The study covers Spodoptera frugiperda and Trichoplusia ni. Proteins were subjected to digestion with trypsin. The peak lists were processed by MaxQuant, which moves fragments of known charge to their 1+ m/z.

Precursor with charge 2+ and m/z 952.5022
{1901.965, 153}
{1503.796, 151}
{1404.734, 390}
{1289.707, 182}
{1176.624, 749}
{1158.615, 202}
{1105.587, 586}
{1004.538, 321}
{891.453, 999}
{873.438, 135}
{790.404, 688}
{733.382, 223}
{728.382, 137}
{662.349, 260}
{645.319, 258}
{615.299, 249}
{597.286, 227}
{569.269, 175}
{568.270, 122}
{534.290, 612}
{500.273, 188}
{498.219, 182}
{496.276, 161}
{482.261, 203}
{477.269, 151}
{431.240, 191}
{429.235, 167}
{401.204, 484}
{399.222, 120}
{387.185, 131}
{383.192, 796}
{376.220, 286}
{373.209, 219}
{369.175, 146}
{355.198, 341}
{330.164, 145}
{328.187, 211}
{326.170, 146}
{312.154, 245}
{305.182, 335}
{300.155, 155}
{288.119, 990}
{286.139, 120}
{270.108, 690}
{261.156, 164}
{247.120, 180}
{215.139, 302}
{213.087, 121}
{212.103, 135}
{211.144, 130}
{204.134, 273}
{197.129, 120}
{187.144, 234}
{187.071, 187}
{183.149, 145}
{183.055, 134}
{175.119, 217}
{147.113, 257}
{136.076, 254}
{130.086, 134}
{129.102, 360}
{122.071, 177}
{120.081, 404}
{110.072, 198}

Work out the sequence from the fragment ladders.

The neutral mass of the precursor (m/z 952.5022, 2+) is 1902.990 Da.

y series, read from the C-terminus, beginning at water plus a proton (19.018):
y1 147.113: +128.095 = K
y2 204.134: +57.021 = G
y3 305.182: +101.048 = T
y4 376.220: +71.038 = A
y5 477.269: +101.049 = T
y6 534.290: +57.021 = G
y7 662.349: +128.059 = Q
y8 733.382: +71.033 = A
y9 790.404: +57.022 = G
y10 891.453: +101.049 = T
y11 1004.538: +113.085 = L/I
y12 1105.587: +101.049 = T
y13 1176.624: +71.037 = A
y14 1289.707: +113.083 = L/I
y15 1404.734: +115.027 = D
y16 1503.796: +99.062 = V
Delta mass, final y ion to intact peptide (MH+): 400.20 = unidentified residues

b ladder as read from the N-terminus, with a proton (1.007) as the base:
b 187.071: +186.064 = a mass that would fit W, or A + D, or E + G
b 288.119: +101.048 = T
b 401.204: +113.085 = L/I
b 500.273: +99.069 = V
b 615.299: +115.026 = D
b 728.382: +113.083 = L/I

What the steps support is <gap 186.064>TLVDLATLTGAQGTATGK; they leave the rest open. Each L may be isoleucine.

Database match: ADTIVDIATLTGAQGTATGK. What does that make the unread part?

186.064 Da is AD, whose residues add up to 186.064.
The peptide's calculated mass is 1902.990 Da.

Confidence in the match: 99%
What each peak is: y10 at 891.453; b3 at 288.119; b4-H2O at 383.192; y13 at 1176.624; b3-H2O at 270.108; y9 at 790.404; y6 at 534.290; y12 at 1105.587; b4 at 401.204; y15 at 1404.734; y1-H2O at 129.102; y3 at 305.182; y11 at 1004.538; int(TI) at 215.139; y4 at 376.220; y2 at 204.134; y7 at 662.349; y7-NH3 at 645.319; y1 at 147.113; b6 at 615.299; int(DTI-H2O) at 312.154; int(TI-CO) at 187.144; b6-H2O at 597.286; y8 at 733.382; a4 at 373.209; int(IVD) at 328.187; b5-H2O at 482.261; y13-H2O at 1158.615; b5 at 500.273; b2 at 187.071; y14 at 1289.707; int(DTIV) at 429.235; int(DIA) at 300.155; y5 at 477.269; y16 at 1503.796; int(DTI) at 330.164; b7 at 728.382; y10-H2O at 873.438; y1-NH3 at 130.086; int(TI-H2O) at 197.129; int(VDIA) at 399.222